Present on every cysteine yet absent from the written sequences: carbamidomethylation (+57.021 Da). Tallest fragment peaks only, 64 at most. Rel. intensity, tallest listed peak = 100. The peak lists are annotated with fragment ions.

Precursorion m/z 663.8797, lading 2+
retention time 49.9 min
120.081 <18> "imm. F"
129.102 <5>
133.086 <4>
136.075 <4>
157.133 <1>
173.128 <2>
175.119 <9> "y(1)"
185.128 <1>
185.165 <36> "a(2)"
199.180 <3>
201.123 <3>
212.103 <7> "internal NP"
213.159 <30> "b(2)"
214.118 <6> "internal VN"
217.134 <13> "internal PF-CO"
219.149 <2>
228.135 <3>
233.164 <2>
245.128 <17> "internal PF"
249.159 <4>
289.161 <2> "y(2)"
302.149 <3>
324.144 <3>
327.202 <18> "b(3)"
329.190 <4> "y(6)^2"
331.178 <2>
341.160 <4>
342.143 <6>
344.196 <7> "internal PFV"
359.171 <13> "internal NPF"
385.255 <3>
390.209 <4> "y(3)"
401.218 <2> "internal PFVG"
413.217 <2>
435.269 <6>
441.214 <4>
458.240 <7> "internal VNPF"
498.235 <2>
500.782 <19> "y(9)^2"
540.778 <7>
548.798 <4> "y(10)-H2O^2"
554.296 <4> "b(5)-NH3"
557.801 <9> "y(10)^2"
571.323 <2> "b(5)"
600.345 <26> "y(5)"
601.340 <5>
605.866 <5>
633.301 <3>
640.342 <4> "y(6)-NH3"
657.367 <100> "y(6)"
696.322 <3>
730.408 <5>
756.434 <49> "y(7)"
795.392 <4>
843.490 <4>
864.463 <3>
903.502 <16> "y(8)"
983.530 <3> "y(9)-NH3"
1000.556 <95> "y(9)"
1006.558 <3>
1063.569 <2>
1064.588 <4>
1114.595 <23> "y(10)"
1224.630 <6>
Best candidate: LVNPFVGPLTNR (confidence 99%)
Calculated monoisotopic mass: 1325.7456 Da
Intensity explained: 82%
Bond coverage: 9 of 11
Organism: Homo sapiens
Residues whose order the peaks leave open: L1-V2, P8-L9

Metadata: The sample comes from Homo sapiens. Fragmentation: HCD.